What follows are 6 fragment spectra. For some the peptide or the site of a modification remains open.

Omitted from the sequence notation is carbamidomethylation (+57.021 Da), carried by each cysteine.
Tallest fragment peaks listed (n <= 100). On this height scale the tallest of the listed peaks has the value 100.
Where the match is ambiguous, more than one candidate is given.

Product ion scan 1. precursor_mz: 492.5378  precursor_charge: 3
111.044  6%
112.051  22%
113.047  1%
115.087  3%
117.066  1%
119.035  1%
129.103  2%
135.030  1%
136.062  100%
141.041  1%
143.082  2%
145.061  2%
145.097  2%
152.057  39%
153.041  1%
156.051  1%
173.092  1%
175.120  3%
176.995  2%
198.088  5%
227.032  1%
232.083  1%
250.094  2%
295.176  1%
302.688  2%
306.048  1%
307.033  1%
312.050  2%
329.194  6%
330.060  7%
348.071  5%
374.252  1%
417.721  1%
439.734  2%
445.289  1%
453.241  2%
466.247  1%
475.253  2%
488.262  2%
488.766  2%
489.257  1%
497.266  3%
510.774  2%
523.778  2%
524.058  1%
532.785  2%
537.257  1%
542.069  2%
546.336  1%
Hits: {"GSAAATS(+79.97)RPTS(+79.97)PGR": "outside chance, 15%", "GS(+79.97)AAATSRPTS(+79.97)PGR": "outside chance, 15%", "GSAAATSRPT(+79.97)S(+79.97)PGR": "outside chance, 10%", "GSAAAT(+79.97)SRPTS(+79.97)PGR": "outside chance, 10%"}
Peaks accounted for under the best match: 175.120 is y1 +R, 329.194 is y3 +PG, 145.061 is b2 +GS, 198.088 is b3-H2O, 117.066 is a2

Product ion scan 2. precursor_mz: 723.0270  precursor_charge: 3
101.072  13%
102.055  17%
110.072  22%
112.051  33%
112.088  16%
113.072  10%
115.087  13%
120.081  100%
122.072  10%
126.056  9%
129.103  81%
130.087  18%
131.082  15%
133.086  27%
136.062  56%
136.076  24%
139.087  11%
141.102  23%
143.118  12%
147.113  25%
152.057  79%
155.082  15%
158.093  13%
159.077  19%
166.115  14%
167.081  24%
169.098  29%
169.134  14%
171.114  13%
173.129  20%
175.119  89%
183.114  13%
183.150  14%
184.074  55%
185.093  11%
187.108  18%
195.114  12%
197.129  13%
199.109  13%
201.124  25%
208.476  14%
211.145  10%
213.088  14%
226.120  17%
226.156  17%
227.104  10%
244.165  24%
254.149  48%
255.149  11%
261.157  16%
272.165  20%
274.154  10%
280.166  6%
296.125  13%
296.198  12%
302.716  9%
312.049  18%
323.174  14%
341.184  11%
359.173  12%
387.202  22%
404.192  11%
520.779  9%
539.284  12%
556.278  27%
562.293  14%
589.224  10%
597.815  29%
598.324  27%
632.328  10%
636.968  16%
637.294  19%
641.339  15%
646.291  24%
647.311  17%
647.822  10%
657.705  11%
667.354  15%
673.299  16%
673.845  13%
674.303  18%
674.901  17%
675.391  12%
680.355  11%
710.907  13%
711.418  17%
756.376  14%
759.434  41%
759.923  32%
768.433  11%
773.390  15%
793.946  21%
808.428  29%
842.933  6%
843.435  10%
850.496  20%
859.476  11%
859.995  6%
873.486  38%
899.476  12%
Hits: {"ASLLS(+79.97)PPKPRS(+79.97)PTTALSQR": "secure, 98%"}
Peaks accounted for: 175.119 is y1 +R, 675.391 is y6, 873.486 is y8 +PT, 647.311 is y11++ +PRS(+79.97), 808.428 is y14++ +PPK, 159.077 is b2 +AS, 272.165 is b3 +L, 158.093 is y1-NH3, 598.324 is y11-H3PO4++, 710.907 is y13-H3PO4++, 759.434 is y14-H3PO4++, 842.933 is y15-H3PO4++, 899.476 is y16-H3PO4++, 254.149 is b3-H2O, 131.082 is a2, 244.165 is a3, 101.072 is immonium Q, 112.088 is immonium R-NH3, 843.435 is y15-H3PO4++ iso1

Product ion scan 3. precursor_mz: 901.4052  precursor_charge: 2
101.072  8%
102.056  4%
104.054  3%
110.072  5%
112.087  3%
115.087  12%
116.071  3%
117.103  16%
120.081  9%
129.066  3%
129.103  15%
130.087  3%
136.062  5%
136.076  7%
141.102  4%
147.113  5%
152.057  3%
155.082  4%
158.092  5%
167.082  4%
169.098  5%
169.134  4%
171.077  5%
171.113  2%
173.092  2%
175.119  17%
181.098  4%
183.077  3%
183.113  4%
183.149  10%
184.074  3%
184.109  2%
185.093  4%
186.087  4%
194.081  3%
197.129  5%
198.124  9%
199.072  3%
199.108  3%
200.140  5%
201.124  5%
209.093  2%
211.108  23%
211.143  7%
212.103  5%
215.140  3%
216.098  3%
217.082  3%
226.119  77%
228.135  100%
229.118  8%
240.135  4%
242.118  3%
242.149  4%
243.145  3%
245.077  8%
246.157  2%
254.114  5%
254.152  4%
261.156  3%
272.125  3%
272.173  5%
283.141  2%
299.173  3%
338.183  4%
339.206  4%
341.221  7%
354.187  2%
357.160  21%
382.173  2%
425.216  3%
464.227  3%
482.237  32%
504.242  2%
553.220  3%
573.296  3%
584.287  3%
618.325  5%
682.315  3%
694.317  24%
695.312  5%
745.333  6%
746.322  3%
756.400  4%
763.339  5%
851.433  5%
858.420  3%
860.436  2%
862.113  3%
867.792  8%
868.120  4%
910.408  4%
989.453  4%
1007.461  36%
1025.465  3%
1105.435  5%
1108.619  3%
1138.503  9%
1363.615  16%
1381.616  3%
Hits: {"VQIPQMPFS(+79.97)PDGSYR": "secure, 99%"}
Peaks accounted for: 175.119 is y1 +R, 338.183 is y2 +Y, 425.216 is y3 +S, 482.237 is y4 +G, 694.317 is y6 +PD, 1105.435 is y9 +PFS(+79.97), 553.220 is y9++, 228.135 is b2 +VQ, 341.221 is b3 +I, 158.092 is y1-NH3, 464.227 is y4-H2O, 763.339 is y7-H3PO4, 382.173 is y7-H3PO4++, 910.408 is y8-H3PO4, 1007.461 is y9-H3PO4, 1138.503 is y10-H3PO4, 1363.615 is y12-H3PO4, 682.315 is y12-H3PO4++, 211.108 is b2-NH3, 200.140 is a2, 183.149 is int(IP-CO), 198.124 is int(PQ-CO), 211.143 is int(IP), 226.119 is int(PQ), 242.149 is int(QI), 339.206 is int(QIP), 357.160 is int(PQM), 101.072 is immonium Q, 104.054 is immonium M, 112.087 is immonium R-NH3, 120.081 is immonium F, 136.076 is immonium Y

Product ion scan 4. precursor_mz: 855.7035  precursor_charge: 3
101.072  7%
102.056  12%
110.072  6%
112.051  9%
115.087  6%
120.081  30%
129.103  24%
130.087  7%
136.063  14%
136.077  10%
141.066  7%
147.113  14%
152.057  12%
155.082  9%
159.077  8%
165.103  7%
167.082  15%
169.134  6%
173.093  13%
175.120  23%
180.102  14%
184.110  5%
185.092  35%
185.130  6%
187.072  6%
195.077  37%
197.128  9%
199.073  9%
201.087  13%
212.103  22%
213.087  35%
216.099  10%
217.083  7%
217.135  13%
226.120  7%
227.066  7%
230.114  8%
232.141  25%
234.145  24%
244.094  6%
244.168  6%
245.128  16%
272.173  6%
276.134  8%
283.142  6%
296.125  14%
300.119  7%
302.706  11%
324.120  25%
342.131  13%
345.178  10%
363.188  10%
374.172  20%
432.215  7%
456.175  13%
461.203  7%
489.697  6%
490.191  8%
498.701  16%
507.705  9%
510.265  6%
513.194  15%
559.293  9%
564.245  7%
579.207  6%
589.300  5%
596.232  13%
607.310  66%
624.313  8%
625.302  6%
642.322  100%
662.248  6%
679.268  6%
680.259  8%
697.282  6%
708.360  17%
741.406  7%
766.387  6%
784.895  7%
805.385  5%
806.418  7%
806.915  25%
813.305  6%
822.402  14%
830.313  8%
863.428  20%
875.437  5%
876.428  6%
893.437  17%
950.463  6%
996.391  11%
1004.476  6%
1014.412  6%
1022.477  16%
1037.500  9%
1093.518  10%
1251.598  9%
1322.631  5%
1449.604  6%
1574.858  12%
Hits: {"(+42.01)-ST(+79.97)ENGTTDTTLAGTAEANTPFESK": "uncertain, 60%", "(+42.01)-S(+79.97)TENGTTDTTLAGTAEANTPFESK": "uncertain, 40%"}
Peaks accounted for under the best match: 147.113 is y1 +K, 234.145 is y2 +S, 363.188 is y3 +E, 607.310 is y5 +PF, 708.360 is y6 +T, 822.402 is y7 +N, 893.437 is y8 +A, 1022.477 is y9 +E, 1093.518 is y10 +A, 1251.598 is y12 +GT, 1322.631 is y13 +A, 129.103 is y1-H2O, 130.087 is y1-NH3, 345.178 is y3-H2O, 173.093 is y3-H2O++, 589.300 is y5-H2O, 1004.476 is y9-H2O, 213.087 is b2-H3PO4, 342.131 is b3-H3PO4, 456.175 is b4-H3PO4, 513.194 is b5-H3PO4, 830.313 is b8-H3PO4, 102.056 is a1, 212.103 is int(AGT-H2O), 230.114 is int(AGT), 374.172 is int(PFE), 461.203 is int(PFES), 120.081 is immonium F

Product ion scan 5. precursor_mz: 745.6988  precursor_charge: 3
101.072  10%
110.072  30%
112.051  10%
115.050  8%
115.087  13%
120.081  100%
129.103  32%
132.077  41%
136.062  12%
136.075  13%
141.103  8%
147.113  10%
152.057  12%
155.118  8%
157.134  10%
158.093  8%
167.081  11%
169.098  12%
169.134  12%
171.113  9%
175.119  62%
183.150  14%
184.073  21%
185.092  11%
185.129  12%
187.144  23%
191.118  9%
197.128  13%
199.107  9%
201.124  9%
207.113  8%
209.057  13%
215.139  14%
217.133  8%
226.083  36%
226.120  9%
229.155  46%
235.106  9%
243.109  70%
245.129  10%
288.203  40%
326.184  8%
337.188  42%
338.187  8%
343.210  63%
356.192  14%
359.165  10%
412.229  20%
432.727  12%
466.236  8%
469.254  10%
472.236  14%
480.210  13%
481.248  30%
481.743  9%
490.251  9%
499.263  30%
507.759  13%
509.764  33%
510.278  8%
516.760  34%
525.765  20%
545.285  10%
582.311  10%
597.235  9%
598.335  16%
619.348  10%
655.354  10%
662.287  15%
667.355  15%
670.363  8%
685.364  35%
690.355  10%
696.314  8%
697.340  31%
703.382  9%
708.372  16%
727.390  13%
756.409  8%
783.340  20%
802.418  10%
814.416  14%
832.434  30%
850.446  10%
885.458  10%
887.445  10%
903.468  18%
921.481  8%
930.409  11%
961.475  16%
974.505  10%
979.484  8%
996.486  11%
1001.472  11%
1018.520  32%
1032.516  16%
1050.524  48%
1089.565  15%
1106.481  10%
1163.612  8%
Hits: {"TLGPHTTPSSALAAFSVSS(+79.97)PAR": "probable, 95%"}
Peaks accounted for: 175.119 is y1 +R, 343.210 is y3 +PA, 597.235 is y5 +SS(+79.97), 696.314 is y6 +V, 783.340 is y7 +S, 930.409 is y8 +F, 215.139 is b2 +TL, 708.372 is b7, 979.484 is b10 +PSS, 490.251 is b10++, 1050.524 is b11 +A, 525.765 is b11++, 1163.612 is b12 +L, 582.311 is b12++, 158.093 is y1-NH3, 326.184 is y3-NH3, 412.229 is y4-H3PO4, 499.263 is y5-H3PO4, 598.335 is y6-H3PO4, 685.364 is y7-H3PO4, 832.434 is y8-H3PO4, 903.468 is y9-H3PO4, 974.505 is y10-H3PO4, 1018.520 is y21-H3PO4++, 197.128 is b2-H2O, 690.355 is b7-H2O, 961.475 is b10-H2O, 481.248 is b10-H2O++, 1032.516 is b11-H2O, 516.760 is b11-H2O++, 187.144 is a2, 141.103 is int(PA-CO), 157.134 is int(AL-CO), 167.081 is int(PS-H2O), 169.098 is int(PA), 171.113 is int(LG), 185.092 is int(PS), 185.129 is int(AL), 199.107 is int(TP), 207.113 is int(FS-CO), 235.106 is int(FS), 110.072 is immonium H, 120.081 is immonium F

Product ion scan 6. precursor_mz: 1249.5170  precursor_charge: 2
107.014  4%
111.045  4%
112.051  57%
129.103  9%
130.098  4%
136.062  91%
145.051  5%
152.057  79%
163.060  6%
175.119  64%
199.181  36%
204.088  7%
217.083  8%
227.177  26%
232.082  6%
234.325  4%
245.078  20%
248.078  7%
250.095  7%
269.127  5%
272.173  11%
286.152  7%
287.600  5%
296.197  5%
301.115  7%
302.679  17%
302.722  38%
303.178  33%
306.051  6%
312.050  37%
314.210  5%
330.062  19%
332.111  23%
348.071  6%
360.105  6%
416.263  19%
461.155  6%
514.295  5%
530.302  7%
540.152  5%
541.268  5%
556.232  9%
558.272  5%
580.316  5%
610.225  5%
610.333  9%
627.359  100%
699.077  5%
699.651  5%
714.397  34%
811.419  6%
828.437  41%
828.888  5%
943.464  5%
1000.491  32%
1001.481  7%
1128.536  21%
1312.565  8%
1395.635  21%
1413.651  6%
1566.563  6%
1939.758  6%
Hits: {"LLSEDEDGQTS(+79.97)DQGDNSPNLQR": "favoured, 70%", "LLSEDEDGQT(+79.97)SDQGDNSPNLQR": "outside chance, 30%"}
Peaks accounted for under the best match: 175.119 is y1 +R, 303.178 is y2 +Q, 416.263 is y3 +L, 530.302 is y4 +N, 627.359 is y5 +P, 714.397 is y6 +S, 828.437 is y7 +N, 943.464 is y8 +D, 1000.491 is y9 +G, 1128.536 is y10 +Q, 227.177 is b2 +LL, 314.210 is b3 +S, 558.272 is b5 +ED, 286.152 is y2-NH3, 610.333 is y5-NH3, 811.419 is y7-NH3, 1312.565 is y12-H3PO4, 1413.651 is y13-H3PO4, 296.197 is b3-H2O, 199.181 is a2, 217.083 is int(SE), 245.078 is int(ED), 301.115 is int(DGQ), 332.111 is int(SED), 360.105 is int(DED), 461.155 is int(SEDE)

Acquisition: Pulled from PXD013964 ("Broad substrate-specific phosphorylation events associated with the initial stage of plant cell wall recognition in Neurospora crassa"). Origin (species): Neurospora crassa. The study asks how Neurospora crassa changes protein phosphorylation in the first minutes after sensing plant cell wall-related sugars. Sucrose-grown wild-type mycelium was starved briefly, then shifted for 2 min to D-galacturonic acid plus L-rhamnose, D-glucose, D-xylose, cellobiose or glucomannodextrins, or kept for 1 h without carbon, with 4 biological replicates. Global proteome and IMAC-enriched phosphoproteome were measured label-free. Digestion protease: trypsin. The experiment used Q Exactive as its mass spectrometer.